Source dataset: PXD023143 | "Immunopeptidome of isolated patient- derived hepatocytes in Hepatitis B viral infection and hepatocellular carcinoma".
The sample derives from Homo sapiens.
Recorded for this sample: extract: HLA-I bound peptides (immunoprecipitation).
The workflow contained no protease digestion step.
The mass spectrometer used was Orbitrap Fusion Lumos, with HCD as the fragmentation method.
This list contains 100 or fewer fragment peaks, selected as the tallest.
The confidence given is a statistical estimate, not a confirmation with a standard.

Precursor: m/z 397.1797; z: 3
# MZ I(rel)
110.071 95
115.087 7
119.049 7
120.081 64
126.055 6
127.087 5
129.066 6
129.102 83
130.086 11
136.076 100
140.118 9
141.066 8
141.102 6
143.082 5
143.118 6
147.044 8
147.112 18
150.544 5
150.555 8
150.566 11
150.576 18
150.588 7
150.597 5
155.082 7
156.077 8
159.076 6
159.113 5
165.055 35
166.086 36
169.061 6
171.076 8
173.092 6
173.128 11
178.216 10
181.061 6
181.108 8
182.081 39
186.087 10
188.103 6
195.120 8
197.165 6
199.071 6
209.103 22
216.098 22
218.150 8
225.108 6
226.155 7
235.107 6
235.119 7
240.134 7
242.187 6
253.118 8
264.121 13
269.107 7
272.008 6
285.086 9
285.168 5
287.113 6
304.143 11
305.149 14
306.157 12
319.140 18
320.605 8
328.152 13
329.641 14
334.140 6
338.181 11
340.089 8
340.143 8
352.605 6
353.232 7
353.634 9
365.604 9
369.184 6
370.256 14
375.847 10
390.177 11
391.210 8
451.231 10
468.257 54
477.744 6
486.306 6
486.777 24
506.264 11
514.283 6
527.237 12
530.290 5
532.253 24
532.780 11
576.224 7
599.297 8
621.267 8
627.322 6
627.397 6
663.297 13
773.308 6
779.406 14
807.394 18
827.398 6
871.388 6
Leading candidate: RM(ox)IDMHAHY (confidence 0.99)
Mods: oxidation on M2; Elemental formula: C50H76N16O14S2; Calculated monoisotopic mass: 1188.5168 Da; Bond coverage: 7 of 8; Organism: Homo sapiens; Neutral mass: 1188.517 Da; Order not fixed by the main ion series: R1-M2
Peak identities: immonium Y 136.076, immonium H 110.071, b4-CH4SO 468.257, y1 182.081, b4 532.253, b7-CH4SO 807.394, y2 319.140, y5 2+ 329.641, y4 2+ 264.121, b5 663.297, y4 527.237, y3 390.177, b2 304.143, precursor-CH4SO 3+ 375.847, internal MHA 340.143, b5-CH4SO 599.297, b3-CH4SO 353.232, y6 773.308, b2-NH3 287.113, b7 871.388